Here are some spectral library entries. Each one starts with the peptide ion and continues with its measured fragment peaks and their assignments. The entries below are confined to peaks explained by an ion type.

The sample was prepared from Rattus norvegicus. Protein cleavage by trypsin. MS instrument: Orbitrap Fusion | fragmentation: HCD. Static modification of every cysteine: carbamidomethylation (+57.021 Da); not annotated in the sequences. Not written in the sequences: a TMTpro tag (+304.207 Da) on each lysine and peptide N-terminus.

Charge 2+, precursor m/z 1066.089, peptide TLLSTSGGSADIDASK
305.214 60 intact tag
378.267 19 a1
406.262 98 b1
451.320 93 y1
491.351 17 a2
501.335 19 b2-H2O
519.346 100 b2
538.352 55 y2
604.435 19 a3
609.389 90 y3
632.430 88 b3
719.462 48 b4
724.415 39 y4
802.500 16 b5-H2O
820.509 16 b5
837.500 38 y5
952.526 19 y6
1021.584 14 b8
1057.585 16 precursor-NH3++
1294.678 28 b11
1311.672 15 y11
1499.747 21 y13
1522.788 23 b13
How sure: 99%

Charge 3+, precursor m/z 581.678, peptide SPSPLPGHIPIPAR
175.119 19 y1
183.149 7 int. PL-CO
195.087 4 int. GH
211.144 5 int. PL
223.155 9 int. HI-CO
251.150 6 int. HI
292.140 25 int. PGH
305.214 6 intact tag
326.182 24 y3-NH3
343.209 13 y3
392.246 29 b1
405.224 9 int. LPGH
479.284 3 y9++
536.319 4 y5-NH3
539.304 5 b8++
548.337 6 a3
553.345 100 y5
558.320 34 b3-H2O
576.331 50 b3
666.430 16 y6
758.473 13 a5
786.468 32 b5
803.489 4 y7
860.510 8 y8
940.541 12 b7
957.562 35 y9
How sure: 99%